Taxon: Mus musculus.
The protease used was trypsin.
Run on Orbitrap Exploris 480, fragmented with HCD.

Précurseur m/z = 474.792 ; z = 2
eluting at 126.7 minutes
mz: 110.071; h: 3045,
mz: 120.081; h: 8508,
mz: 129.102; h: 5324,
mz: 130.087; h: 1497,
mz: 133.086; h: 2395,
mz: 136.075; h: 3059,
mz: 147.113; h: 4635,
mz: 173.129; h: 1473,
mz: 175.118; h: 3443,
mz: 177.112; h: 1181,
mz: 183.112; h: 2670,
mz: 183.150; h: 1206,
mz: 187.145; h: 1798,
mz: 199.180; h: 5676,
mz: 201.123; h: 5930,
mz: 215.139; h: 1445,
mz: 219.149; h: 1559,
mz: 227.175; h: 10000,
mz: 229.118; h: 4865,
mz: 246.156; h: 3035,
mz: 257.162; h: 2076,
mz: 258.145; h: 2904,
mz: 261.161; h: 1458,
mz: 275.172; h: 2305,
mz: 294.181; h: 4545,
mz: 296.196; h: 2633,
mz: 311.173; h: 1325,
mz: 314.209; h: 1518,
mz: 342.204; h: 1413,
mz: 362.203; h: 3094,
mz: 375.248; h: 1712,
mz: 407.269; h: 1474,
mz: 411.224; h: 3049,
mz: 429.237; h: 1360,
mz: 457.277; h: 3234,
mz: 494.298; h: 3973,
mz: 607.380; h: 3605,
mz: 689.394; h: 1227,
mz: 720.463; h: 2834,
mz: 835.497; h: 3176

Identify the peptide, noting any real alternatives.
LDILSIFK
Certainty: 99%

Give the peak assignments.
imm(F) = 120.081; y(1)-H2O+ = 129.102; y(1)-NH3+ = 130.087; y(1)+ = 147.113; a(2)+ = 201.123; b(2)+ = 229.118; y(2)+ = 294.181; a(3)+ = 314.209; b(3)+ = 342.204; y(3)+ = 407.269; DILS internal = 429.237; y(4)+ = 494.298; y(5)+ = 607.380; y(6)+ = 720.463; y(7)+ = 835.497

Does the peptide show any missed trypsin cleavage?
No.

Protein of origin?
Zinc finger protein 516 (Znf516, Q7TSH3), residues 1044 to 1051 (other genes whose proteins hold it: 1).

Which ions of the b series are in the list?
b2 and b3.